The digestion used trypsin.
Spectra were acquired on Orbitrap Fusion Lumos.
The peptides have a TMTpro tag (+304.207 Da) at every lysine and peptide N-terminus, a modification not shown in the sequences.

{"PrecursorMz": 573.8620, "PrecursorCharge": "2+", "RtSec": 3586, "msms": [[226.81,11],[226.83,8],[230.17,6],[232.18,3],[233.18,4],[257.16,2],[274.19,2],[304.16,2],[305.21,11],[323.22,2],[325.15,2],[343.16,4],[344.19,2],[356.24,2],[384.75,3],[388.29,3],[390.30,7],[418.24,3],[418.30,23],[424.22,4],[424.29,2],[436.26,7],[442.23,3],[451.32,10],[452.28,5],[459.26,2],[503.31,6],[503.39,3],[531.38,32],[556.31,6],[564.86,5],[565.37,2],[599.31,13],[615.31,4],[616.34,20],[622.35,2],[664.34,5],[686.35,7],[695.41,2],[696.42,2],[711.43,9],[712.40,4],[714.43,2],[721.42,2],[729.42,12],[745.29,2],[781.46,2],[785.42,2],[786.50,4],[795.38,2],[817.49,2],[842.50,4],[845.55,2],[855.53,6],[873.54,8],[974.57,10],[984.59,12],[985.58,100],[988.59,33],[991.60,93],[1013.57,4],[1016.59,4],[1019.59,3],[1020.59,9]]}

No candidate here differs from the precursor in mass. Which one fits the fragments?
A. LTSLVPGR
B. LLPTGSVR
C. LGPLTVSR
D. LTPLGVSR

Option B.

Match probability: 0.95
Fragment assignments: {"y2": 274.19, "y4": 418.24, "y6": 616.34, "y7": 729.42, "b1": 418.30, "b2": 531.38, "b5": 786.50, "b6": 873.54, "y2-NH3": 257.16, "y3-NH3": 344.19, "y6-NH3": 599.31, "y7-NH3": 712.40, "b6-H2O": 855.53, "a1": 390.30, "a2": 503.39, "a6": 845.55, "prec-H2O^2": 564.86, "int. PTGS": 343.16, "int. PTGSV": 442.23, "cleaved tag": 305.21}